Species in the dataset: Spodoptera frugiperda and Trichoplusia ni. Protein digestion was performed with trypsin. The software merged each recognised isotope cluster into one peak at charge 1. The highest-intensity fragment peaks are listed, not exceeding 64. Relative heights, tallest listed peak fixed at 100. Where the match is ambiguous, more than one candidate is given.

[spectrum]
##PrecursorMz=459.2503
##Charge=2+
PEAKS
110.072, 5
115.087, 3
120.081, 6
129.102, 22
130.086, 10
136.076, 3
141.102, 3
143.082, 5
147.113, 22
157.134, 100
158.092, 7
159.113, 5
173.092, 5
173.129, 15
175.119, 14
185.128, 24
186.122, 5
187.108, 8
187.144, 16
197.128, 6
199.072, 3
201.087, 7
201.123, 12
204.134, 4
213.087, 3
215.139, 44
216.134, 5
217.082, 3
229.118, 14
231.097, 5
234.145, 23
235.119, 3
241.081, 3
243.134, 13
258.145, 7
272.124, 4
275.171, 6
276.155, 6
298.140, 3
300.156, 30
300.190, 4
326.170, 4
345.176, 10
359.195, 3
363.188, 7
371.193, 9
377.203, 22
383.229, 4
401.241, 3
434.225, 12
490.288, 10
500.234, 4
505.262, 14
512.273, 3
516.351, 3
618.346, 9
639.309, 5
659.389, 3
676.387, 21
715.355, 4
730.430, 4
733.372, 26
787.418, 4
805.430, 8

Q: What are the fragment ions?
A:
147.113 → y1
234.145 → y2
363.188 → y3
434.225 → y4
505.262 → y5
618.346 → y6
733.372 → y7
185.128 → b2
300.156 → b3
129.102 → y1-H2O
130.086 → y1-NH3
216.134 → y2-H2O
345.176 → y3-H2O
715.355 → y7-H2O
157.134 → a2
115.087 → AA-CO internal
143.082 → AA internal
173.092 → AE-CO internal
199.072 → ES-H2O internal
201.087 → AE internal
201.123 → ID-CO internal
217.082 → ES internal
229.118 → ID internal
272.124 → AAE internal
371.193 → DLAA internal

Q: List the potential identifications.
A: AIDLAAESK [high]

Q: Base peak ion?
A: That peak, m/z 157.134, is a2: the first 2 residues (AI), charge 1+, minus CO.

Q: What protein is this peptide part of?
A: Fanconi anemia group D2 protein (LOC118262539, A0A9R0CUR9, Spodoptera frugiperda), residues 135 to 143; number of other genes with the same peptide: 1.